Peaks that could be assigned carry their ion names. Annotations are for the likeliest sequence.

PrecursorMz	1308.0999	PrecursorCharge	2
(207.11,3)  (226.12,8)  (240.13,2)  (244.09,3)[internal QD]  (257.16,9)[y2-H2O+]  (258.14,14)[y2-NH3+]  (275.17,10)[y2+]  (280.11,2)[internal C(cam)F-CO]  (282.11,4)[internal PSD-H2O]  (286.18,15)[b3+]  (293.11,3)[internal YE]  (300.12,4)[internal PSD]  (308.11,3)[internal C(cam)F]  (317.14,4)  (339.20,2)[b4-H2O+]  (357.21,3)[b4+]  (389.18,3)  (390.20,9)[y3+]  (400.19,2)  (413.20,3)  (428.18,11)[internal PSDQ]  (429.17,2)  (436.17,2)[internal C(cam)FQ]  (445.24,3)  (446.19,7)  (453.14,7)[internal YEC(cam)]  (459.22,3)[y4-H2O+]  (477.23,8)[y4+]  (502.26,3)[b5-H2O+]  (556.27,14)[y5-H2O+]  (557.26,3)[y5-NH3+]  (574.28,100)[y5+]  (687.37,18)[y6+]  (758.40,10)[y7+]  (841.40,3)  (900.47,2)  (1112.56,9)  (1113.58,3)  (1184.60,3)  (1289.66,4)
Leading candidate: TALAYEC(cam)FQDQDNSTLALPSDQK
ID confidence: 0.90
Not ruled out: none close
Mods: carbamidomethylation on C7
Molecular formula: C111H171N29O42S
Explained intensity: 81%
Neutral mass: 2614.185 Da

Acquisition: Species sampled: Homo sapiens. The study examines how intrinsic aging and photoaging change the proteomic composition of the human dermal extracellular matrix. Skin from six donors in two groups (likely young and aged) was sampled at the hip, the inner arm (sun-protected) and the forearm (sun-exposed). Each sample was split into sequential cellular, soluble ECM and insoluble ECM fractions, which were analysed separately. Sample conditions: material: skin, inner arm (sun-protected). Digested with trypsin. Instrument of acquisition: LTQ Orbitrap Velos.